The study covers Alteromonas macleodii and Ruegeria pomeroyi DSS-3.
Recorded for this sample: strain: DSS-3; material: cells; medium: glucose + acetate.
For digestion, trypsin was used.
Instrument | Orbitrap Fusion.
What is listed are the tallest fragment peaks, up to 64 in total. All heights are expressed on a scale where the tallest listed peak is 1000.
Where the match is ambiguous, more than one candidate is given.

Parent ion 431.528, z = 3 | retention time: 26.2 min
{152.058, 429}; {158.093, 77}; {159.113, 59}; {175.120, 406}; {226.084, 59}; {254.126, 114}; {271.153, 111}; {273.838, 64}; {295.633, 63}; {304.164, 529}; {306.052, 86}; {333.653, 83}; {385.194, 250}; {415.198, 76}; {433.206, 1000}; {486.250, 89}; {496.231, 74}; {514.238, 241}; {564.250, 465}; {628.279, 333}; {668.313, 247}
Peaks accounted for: y1 +R = 175.120, y2 +E = 304.164, y3 +E = 433.206, y4 +M = 564.250, b2 +NR = 271.153, b3 +N = 385.194, b4 +E = 514.238, b5 +N = 628.279, y1-NH3 = 158.093, y3-H2O = 415.198, b2-NH3 = 254.126, b4-H2O = 496.231
Plausible peptides:
  NRNENTMEER: 99%
Modified residues: none
Formula: C48H81N19O21S
Theoretical neutral mass: 1291.5575 Da
Matched intensity: 76%
Bond coverage: 8 of 9
Source protein: Small ribosomal subunit protein uS7 (rpsG, Q5LMR3)
Stretches of unproven order: N1-R2